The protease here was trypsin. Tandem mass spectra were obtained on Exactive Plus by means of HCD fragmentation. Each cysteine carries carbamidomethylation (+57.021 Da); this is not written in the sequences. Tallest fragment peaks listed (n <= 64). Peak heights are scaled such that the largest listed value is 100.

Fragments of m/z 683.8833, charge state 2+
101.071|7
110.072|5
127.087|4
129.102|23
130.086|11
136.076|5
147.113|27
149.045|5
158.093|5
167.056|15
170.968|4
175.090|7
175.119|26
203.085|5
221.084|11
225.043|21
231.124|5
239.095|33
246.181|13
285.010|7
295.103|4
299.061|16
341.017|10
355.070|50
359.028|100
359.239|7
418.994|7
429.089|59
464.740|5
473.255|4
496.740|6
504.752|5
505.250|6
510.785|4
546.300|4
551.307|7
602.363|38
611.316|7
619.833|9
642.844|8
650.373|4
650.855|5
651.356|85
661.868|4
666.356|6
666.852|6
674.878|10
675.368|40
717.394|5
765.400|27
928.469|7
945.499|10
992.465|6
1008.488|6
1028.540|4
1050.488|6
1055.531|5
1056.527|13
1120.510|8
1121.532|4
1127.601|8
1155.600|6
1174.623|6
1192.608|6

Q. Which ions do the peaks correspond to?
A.
y1	175.119
y6	602.363
y7	717.394
y9	945.499
y9^2	473.255
y10^2	551.307
y11^2	619.833
b5	650.373
b6	765.400
b9^2	510.785
b10^2	546.300
y1-17	158.093
y9-17	928.469
y9-17^2	464.740
y11-17^2	611.316
b11-18	1174.623
prec-18^2	674.878
prec-17^2	675.368
imm H	110.072

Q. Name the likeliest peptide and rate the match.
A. KHRVEDALAATR
Match confidence: confident, 99%
Runners-up: -

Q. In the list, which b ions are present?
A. b5, b6, b9 and b10.

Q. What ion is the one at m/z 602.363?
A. The ion y6 accounts for m/z 602.363: the last 6 residues (ALAATR), charge 1+.